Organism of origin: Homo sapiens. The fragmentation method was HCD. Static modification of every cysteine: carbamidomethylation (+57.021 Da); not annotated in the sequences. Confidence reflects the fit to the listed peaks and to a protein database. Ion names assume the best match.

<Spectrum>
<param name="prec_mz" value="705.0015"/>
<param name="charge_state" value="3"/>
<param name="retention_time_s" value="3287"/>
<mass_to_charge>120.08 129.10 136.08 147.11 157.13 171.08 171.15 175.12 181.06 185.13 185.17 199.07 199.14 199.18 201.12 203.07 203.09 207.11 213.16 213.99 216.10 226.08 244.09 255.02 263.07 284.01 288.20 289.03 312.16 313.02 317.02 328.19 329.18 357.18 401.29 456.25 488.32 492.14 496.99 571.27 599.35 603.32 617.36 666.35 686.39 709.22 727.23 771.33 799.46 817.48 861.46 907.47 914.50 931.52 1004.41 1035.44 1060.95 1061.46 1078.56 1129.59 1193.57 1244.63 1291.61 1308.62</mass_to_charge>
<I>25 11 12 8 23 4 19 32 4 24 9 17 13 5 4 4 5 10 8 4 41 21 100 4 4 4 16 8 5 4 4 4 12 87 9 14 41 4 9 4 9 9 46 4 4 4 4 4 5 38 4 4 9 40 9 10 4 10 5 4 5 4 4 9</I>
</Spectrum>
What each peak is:
175.12 y1
288.20 y2
401.29 y3
488.32 y4
617.36 y5
817.48 y7
931.52 y8
1078.56 y9
1308.62 y11
244.09 b2
357.18 b3
456.25 b4
571.27 b5
1035.44 b9
599.35 y5-H2O
686.39 y6-H2O
914.50 y8-NH3
1129.59 y10-CH4SO
226.08 b2-H2O
216.10 a2
329.18 a3
185.17 internal IV-CO
201.12 internal LS
203.07 internal DS
213.16 internal IV
263.07 internal DM(ox)
328.19 internal IVD
492.14 internal DDM(ox)N
120.08 F immonium
Best match: NEIVDSFDDM(ox)NLSESLLR [99%]
Calculated monoisotopic mass: 2111.9681 Da | Backbone bonds with an ion: 13 of 17 | Protein: Eukaryotic initiation factor 4A-I (EIF4A1, P60842) | Species: Homo sapiens | Residues whose order the peaks leave open: N1-E2, S6-F7, L12-S13